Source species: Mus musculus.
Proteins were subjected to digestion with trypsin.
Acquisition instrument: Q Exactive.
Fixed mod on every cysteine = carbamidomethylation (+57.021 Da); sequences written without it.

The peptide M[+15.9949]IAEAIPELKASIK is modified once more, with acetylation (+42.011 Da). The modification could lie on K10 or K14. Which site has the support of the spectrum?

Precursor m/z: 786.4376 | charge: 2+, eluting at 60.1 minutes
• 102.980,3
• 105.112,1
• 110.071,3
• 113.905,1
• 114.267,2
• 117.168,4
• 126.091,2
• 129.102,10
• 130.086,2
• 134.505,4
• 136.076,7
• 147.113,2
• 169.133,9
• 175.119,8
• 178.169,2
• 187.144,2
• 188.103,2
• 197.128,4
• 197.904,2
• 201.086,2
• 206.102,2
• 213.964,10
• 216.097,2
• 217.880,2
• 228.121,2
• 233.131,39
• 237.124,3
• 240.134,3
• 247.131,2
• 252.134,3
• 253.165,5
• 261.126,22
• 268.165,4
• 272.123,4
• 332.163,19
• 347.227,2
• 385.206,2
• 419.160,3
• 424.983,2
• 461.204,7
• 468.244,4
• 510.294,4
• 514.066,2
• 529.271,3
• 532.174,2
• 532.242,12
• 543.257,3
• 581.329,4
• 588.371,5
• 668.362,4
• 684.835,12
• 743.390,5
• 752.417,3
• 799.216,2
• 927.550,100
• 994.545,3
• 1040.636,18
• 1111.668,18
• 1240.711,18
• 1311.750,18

With the modification at K10, the peptide reads M[+15.9949]IAEAIPELK[+42.0106]ASIK. Fits K10, not K14: y1 at 147.113 and y3 at 347.227.

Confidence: high
Peak annotations: 927.550 (y8) | 233.131 (a2) | 261.126 (b2) | 332.163 (b3) | 1111.668 (y10) | 1040.636 (y9) | 1240.711 (y11) | 1311.750 (y12) | 532.242 (b5) | 129.102 (y1-18) | 461.204 (b4) | 588.371 (y5) | 581.329 (b6-64) | 468.244 (b5-64) | 272.123 (internal AEA) | 197.128 (b2-64) | 510.294 (internal PELK[+42.0106]) | 668.362 (internal PELK[+42.0106]AS) | 268.165 (b3-64) | 147.113 (y1) | 385.206 (internal IAEA) | 126.091 (immonium K(ac)-17) | 347.227 (y3) | 201.086 (internal AE) | 130.086 (y1-17)